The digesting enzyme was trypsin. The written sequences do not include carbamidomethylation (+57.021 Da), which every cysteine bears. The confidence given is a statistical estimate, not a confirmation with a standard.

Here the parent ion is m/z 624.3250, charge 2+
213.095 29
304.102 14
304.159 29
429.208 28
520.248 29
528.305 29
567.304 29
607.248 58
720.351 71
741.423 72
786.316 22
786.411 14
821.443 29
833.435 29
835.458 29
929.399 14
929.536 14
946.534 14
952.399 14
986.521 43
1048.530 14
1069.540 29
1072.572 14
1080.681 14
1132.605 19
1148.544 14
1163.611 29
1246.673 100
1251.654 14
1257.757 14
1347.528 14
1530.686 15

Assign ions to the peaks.
* 304.159 = y_2 +ER
* 520.248 = y_4 +TD
* 607.248 = y_5 +S
* 720.351 = y_6 +L
* 833.435 = y_7 +L
* 946.534 = y_8 +L
* 1148.544 = y_10 +SD
* 528.305 = b_5

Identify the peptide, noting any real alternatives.
VSDLLLSTDER
Conf.: very strong, 99%
Could also be: n/a

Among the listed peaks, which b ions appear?
b5.

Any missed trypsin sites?
Missed sites: 0.

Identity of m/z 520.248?
m/z 520.248 is due to y_4, that is, the last 4 residues (TDER), charge 1+.

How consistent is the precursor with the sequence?
Compared with the calculated m/z (624.3275), the error amounts to -4.0 ppm.